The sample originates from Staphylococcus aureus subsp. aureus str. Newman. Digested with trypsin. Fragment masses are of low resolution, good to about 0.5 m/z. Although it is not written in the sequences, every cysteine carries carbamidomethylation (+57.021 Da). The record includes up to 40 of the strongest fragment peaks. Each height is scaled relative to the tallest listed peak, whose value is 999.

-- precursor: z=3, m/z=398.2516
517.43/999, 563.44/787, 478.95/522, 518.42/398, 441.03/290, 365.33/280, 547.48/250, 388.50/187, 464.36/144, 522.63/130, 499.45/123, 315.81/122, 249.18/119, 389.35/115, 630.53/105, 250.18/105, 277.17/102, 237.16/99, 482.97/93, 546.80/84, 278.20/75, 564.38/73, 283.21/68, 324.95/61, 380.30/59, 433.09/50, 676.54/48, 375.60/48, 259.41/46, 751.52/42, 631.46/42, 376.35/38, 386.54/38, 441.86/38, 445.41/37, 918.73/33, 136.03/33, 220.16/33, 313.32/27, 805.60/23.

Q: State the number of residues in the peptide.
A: Residues: 10.

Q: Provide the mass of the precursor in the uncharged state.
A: With 1.00728 as the proton mass, (m/z − 1.00728) × 3 = 1191.733 Da.

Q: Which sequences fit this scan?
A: VHINVIEIKK (almost certain)

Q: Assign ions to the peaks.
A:
- 517.43: y4
- 563.44: b5
- 478.95: y8++
- 518.42: y4 M+1
- 365.33: y6++ or y9+++
- 547.48: y9++
- 388.50: y3
- 464.36: b4
- 499.45: y4-H2O
- 315.81: y5++
- 630.53: y5
- 237.16: b2
- 564.38: b5 M+1
- 676.54: b6
- 259.41: y4++
- 631.46: y5 M+1
- 918.73: b8
- 805.60: b7